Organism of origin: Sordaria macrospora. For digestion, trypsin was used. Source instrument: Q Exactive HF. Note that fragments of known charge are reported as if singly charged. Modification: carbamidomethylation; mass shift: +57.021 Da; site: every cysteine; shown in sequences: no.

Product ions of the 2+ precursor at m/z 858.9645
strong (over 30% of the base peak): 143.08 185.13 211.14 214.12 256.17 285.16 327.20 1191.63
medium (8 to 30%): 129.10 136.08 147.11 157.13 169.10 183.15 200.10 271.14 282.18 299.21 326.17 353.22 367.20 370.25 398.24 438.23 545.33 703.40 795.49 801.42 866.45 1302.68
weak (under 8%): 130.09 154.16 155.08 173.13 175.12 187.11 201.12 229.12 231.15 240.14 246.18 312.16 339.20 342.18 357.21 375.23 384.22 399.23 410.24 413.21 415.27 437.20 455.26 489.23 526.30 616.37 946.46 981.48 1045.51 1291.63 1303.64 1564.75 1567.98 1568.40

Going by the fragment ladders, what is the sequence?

For the precursor at m/z 858.9645 in charge state 2+, the neutral mass is 1715.914 Da.

From the C-terminus, the y series, with water plus one proton (19.018) as its origin:
y1 147.11: +128.09 = K
y2 246.18: +99.07 = V
y3 375.23: +129.05 = E
y5 545.33: +170.10 = a gap that fits A + V, or G + L/I (order open)
y6 616.37: +71.04 = A
y7 703.40: +87.03 = S
y8 866.45: +163.05 = Y
y9 981.48: +115.03 = D
y11 1191.63: +210.15 = a gap that fits L/I + P (order open)
Taking the last y ion from MH+ leaves 525.29 = an unassigned stretch

From a start of one proton (1.007), the b ions read from the N-terminal end:
b2 185.13: +184.12 = a gap that fits A + L/I (order open)
b3 256.17: +71.04 = A
b4 327.20: +71.03 = A
b5 398.24: +71.04 = A
b6 526.30: +128.06 = Q

These steps get as far as [gap 184.12]AAAQ[gap 210.15]DYSA[gap 170.10]EVK, leaving the gaps open.

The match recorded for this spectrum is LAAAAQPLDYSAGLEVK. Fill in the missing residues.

184.12: LA, 184.121 by calculation
210.15: PL, 210.137 by calculation
170.10: GL, 170.106 by calculation
Calculated mass 1715.909 Da; observed 1715.914 Da.

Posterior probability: 99%
Marked peaks: y1 147.11; y2 246.18; y3 375.23; y5 545.33; y6 616.37; y7 703.40; y8 866.45; y9 981.48; y11 1191.63; b2 185.13; b3 256.17; b4 327.20; b5 398.24; b6 526.30; y1-H2O 129.10; y1-NH3 130.09; y3-H2O 357.21; y12-NH3 1302.68; a2 157.13; a4 299.21; a5 370.25; int(AA) 143.08; int(PL-CO) 183.15; int(AQ) 200.10; int(LD-CO) 201.12; int(PL) 211.14; int(AAA) 214.12; int(LD) 229.12; int(AAQ) 271.14; int(AAAA) 285.16; int(PLD) 326.17; int(QPL) 339.20; int(AAAQ) 342.18; int(AQPL) 410.24; immonium Y 136.08